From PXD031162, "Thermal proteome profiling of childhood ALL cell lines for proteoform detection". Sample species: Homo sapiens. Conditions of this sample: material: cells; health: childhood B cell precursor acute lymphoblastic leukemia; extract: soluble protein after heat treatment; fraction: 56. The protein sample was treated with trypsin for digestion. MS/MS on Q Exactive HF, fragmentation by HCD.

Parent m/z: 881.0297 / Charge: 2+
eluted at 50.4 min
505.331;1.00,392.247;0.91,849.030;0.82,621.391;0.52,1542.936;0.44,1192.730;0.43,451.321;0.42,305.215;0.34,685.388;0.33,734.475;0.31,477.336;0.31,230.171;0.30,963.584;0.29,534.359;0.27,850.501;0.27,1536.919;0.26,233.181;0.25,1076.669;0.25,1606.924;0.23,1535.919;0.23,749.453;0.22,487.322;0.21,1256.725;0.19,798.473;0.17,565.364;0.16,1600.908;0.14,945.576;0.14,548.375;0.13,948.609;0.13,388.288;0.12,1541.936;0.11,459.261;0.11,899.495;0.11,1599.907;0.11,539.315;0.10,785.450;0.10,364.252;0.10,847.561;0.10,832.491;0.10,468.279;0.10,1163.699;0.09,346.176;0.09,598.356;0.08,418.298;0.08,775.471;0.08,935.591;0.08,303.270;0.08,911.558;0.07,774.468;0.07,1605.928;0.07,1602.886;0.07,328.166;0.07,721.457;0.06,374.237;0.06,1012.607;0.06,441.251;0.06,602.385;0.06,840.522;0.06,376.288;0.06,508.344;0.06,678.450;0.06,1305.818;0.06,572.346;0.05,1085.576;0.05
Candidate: [+304.2071]-SLPFTIISM[+15.9949]K[+304.2071] 0.99
PTMs: a TMTpro tag on the N-terminus, oxidation on M9 and a TMTpro tag on K10
Formula: C69[13C]14H139N13[15N]4O21S
Mass error: +2.6 ppm
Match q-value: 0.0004
Observed mass: 1760.045 Da
Stretches of unproven order: none
Labelled peaks:
- 505.331: b2
- 392.247: b1
- 849.030: p-CH4SO²⁺
- 621.391: y3-CH4SO
- 1192.730: y8-CH4SO
- 451.321: y1
- 305.215: whole tag
- 685.388: y3
- 734.475: y4-CH4SO
- 477.336: a2
- 963.584: b6
- 534.359: y2-CH4SO
- 850.501: b5
- 1076.669: b7
- 749.453: b4
- 487.322: b2-H2O
- 1256.725: y8
- 798.473: y4
- 945.576: b6-H2O
- 948.609: y6-CH4SO
- 459.261: int LPFT
- 364.252: a1
- 847.561: y5-CH4SO
- 832.491: b5-H2O
- 1163.699: b8
- 346.176: int PFT
- 598.356: y2
- 935.591: a6
- 911.558: y5
- 328.166: int PFT-H2O
- 721.457: a4
- 1012.607: y6
- 602.385: b3
- 1305.818: y9-CH4SO
- 572.346: int PFTII
Likely interfering peptide: [+304.2071]-YAFVNWINK[+304.2071], 2+, precursor 882.01. Ions: b2 539.315, y2 565.364, y3 678.450, b4 785.450, b5 899.495, b6 1085.576